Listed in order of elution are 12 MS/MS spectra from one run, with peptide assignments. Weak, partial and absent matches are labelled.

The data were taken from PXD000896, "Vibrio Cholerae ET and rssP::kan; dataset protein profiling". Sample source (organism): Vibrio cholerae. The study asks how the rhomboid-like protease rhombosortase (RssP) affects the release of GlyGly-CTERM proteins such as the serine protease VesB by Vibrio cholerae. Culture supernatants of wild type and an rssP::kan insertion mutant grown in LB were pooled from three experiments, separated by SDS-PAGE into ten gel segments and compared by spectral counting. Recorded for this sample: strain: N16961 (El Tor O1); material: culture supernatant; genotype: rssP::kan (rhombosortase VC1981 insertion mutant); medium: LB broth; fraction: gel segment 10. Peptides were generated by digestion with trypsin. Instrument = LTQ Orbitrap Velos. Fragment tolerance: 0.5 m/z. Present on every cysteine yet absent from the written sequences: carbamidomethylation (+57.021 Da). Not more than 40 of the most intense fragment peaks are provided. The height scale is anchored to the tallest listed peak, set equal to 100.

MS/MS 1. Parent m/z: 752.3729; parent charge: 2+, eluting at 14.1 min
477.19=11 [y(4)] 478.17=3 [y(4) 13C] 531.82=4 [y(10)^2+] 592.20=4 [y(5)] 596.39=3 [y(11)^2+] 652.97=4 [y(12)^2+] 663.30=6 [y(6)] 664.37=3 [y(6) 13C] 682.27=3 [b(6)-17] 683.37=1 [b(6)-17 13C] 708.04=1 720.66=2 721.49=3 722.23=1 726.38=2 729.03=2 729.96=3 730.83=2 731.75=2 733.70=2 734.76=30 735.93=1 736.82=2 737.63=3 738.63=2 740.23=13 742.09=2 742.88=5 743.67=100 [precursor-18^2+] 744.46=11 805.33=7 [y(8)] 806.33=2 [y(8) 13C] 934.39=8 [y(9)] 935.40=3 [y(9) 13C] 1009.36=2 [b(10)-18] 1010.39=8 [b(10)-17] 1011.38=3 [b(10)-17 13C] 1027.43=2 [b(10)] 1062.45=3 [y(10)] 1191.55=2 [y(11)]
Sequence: QAIEKEAAADSNTR - high, 99%
Modified residues: none
Elemental formula: C60H102N20O25
Calculated monoisotopic mass: 1502.7325 Da
Mass error: -0.8 ppm
Source protein: Autoinducer 2-binding periplasmic protein LuxP (VC_1325, Q9KSD3)

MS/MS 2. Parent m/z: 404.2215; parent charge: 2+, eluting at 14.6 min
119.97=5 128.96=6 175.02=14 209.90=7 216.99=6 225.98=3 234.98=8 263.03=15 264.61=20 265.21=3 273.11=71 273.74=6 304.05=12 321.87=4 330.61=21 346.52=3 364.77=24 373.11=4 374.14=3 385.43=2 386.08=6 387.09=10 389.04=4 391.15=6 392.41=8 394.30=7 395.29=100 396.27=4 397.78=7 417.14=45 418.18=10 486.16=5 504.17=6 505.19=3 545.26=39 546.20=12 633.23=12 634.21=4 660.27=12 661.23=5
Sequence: no peptide assigned

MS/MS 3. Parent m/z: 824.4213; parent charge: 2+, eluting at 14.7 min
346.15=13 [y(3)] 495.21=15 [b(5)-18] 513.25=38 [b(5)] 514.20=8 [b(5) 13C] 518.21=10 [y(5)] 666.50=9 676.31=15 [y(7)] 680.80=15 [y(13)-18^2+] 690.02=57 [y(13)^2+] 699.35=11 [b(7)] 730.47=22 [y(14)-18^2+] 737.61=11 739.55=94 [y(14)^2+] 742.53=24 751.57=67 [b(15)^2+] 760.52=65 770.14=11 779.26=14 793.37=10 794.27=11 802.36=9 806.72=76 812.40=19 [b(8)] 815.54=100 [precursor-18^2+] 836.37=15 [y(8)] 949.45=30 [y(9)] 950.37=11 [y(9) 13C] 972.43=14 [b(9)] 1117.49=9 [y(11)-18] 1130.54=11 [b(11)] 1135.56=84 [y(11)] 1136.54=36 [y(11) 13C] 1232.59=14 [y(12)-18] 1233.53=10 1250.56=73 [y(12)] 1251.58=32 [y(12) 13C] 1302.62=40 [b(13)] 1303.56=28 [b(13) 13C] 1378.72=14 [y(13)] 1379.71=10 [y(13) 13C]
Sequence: AVVKDGELCSAGDKAK - high, 99%
Modified residues: only the fixed ones
Elemental formula: C68H118N20O25S
Calculated monoisotopic mass: 1646.8298 Da
Mass error: -1.0 ppm

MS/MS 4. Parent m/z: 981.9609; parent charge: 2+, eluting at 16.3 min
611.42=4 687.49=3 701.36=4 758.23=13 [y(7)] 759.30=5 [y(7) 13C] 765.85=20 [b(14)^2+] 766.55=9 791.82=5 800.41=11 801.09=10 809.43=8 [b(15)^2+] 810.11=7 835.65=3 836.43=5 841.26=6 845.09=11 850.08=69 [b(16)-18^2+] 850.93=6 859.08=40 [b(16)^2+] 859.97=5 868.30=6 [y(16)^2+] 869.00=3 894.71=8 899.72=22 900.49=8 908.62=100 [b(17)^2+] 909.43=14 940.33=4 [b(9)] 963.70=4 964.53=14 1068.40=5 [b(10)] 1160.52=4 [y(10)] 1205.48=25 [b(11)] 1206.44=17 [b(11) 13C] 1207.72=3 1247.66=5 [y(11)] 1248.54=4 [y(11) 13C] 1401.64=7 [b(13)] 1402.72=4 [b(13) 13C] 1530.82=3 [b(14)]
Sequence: LNSENSASHQHPVESVVE - high, 99%
Modified residues: none
Elemental formula: C81H127N25O32
Calculated monoisotopic mass: 1961.9079 Da
Mass error: -0.3 ppm

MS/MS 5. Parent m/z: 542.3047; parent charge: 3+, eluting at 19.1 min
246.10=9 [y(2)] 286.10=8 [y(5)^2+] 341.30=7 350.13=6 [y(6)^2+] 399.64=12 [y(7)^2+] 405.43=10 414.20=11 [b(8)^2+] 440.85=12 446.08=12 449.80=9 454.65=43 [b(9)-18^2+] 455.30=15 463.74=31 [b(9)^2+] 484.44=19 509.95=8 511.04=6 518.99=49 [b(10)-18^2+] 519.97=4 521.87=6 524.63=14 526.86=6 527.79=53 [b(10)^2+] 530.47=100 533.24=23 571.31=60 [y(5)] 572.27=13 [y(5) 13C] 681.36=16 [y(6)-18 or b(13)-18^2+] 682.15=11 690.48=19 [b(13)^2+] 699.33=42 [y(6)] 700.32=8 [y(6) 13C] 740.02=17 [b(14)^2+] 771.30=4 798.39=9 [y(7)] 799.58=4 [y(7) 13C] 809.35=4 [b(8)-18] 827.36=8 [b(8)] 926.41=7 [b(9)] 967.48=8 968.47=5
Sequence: GRILENGSVQPLDVK - fairly high, 90%
Modified residues: none
Elemental formula: C70H121N21O23
Calculated monoisotopic mass: 1623.8944 Da
Mass error: -1.3 ppm
Source protein: Co-chaperonin GroES 1 (groES1, Q9KNR6)

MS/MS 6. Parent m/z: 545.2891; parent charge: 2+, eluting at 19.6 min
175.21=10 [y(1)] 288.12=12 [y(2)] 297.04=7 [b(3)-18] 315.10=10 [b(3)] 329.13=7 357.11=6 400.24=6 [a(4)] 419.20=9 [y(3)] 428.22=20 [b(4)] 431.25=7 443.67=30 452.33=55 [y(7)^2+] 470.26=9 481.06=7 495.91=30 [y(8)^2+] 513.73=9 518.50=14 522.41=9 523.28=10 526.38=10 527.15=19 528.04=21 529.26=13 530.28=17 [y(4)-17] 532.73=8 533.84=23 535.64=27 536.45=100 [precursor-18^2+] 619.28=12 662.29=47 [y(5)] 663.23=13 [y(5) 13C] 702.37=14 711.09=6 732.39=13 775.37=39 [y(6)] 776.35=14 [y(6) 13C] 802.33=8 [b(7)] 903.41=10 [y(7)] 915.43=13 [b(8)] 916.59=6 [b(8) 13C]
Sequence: VSQIDQMIR - high, 99%
Modified residues: none
Elemental formula: C45H80N14O15S
Calculated monoisotopic mass: 1088.5648 Da
Mass error: -1.1 ppm

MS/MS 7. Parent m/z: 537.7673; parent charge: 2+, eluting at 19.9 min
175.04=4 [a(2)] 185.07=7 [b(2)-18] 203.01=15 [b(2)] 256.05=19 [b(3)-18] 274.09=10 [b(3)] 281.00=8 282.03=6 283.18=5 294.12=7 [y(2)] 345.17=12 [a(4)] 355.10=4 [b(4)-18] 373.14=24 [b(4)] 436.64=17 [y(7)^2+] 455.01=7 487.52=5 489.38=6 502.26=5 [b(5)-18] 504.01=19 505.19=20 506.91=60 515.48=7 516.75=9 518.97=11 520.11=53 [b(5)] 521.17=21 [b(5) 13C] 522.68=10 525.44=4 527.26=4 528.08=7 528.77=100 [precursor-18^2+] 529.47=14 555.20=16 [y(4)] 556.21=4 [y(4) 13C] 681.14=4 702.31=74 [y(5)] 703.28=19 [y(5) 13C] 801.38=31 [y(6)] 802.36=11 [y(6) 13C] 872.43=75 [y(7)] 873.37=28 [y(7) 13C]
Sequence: TTAVFNM(ox)FK - high, 99%
Modified residues: oxidation on M7
Elemental formula: C49H75N11O14S
Calculated monoisotopic mass: 1073.5216 Da
Mass error: -1.4 ppm

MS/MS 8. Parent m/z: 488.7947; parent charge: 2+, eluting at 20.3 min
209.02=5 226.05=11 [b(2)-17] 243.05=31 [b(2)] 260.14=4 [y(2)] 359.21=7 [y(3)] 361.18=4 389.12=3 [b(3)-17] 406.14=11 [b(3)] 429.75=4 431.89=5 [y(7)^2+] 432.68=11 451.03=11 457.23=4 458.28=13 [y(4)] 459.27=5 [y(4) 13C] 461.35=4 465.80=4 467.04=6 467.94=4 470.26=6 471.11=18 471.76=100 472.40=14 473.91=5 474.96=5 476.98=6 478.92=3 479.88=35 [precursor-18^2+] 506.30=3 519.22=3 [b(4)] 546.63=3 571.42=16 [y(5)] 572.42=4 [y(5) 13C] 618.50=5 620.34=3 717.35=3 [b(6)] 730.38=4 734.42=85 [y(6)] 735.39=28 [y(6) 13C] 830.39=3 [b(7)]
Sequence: NQYIVVLK - high, 99%
Modified residues: none
Elemental formula: C46H77N11O12
Calculated monoisotopic mass: 975.5753 Da
Mass error: -0.5 ppm

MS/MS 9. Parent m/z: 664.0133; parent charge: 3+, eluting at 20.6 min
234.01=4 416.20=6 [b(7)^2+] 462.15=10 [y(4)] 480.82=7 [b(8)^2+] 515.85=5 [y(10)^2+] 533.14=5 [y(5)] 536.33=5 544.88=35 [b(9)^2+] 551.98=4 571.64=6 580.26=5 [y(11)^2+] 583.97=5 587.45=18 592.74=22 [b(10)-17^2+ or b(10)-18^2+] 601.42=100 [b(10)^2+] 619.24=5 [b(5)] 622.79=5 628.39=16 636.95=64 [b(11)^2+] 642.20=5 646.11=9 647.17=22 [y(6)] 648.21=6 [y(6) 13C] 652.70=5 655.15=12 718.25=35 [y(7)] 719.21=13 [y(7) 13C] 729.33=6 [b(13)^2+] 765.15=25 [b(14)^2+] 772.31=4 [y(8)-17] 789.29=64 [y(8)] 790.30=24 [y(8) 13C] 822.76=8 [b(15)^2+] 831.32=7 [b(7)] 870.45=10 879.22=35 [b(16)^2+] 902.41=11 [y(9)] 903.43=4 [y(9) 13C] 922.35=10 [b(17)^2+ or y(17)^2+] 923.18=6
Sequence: M(ox)NKTQLVEQIAANADISK - high, 99%
Modified residues: oxidation on M1
Elemental formula: C83H144N24O30S
Calculated monoisotopic mass: 1989.0201 Da
Mass error: -1.0 ppm
Source protein: DNA-binding protein HU-beta (hupB, Q9KQS9)

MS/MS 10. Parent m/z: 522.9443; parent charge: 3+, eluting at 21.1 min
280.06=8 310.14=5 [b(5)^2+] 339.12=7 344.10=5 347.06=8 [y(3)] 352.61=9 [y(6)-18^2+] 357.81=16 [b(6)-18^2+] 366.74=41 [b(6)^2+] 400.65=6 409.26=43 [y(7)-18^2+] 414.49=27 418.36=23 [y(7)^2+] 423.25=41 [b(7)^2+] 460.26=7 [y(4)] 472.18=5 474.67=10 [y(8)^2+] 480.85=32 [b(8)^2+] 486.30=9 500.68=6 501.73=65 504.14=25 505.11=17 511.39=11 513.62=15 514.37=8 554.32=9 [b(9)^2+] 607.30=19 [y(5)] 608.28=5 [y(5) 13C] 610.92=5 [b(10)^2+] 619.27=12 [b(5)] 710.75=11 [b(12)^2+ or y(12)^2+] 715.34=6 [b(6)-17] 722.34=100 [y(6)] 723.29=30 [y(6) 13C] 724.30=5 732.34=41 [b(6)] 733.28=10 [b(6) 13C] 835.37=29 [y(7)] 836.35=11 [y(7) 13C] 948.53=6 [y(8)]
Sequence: M(ox)NKTQLIDFIAEK - high, 99%
Modified residues: oxidation on M1
Elemental formula: C69H115N17O22S
Calculated monoisotopic mass: 1565.8123 Da
Mass error: -0.8 ppm
Source protein: DNA-binding protein HU-alpha (hupA, Q9KV83)

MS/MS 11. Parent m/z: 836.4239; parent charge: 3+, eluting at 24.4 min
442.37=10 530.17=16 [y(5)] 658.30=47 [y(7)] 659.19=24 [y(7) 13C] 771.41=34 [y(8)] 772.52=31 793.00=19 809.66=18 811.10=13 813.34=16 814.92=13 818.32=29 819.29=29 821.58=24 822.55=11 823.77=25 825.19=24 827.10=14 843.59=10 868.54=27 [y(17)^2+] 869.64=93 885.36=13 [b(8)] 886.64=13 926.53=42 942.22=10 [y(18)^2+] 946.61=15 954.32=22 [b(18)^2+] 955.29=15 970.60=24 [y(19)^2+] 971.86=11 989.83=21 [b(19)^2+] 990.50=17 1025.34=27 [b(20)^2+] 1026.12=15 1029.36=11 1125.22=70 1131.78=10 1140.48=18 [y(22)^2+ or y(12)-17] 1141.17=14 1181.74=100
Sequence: NNPEIGFIYACATDVALGAAQALK - fairly high, 90%
Modified residues: only the fixed ones
Elemental formula: C111H175N29O35S
Calculated monoisotopic mass: 2506.2526 Da
Mass error: -1.1 ppm
Source protein: Autoinducer 2-binding periplasmic protein LuxP (luxP, Q9KLK6)

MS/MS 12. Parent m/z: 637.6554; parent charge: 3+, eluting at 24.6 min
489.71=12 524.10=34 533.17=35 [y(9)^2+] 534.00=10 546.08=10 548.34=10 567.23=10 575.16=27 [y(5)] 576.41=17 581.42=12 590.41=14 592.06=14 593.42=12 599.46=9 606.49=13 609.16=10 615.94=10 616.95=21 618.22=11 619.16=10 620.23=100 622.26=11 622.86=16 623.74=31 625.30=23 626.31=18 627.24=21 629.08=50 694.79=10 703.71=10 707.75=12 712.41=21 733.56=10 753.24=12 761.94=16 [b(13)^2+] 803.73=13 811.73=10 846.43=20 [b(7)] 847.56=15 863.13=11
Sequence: IFDLPFLFEDVDAVDR - fairly high, 90%
Modified residues: none
Elemental formula: C90H131N19O27
Calculated monoisotopic mass: 1909.9462 Da
Mass error: -0.9 ppm
Source protein: C4-dicarboxylate-binding periplasmic protein DctP (dctP, Q9KQR9)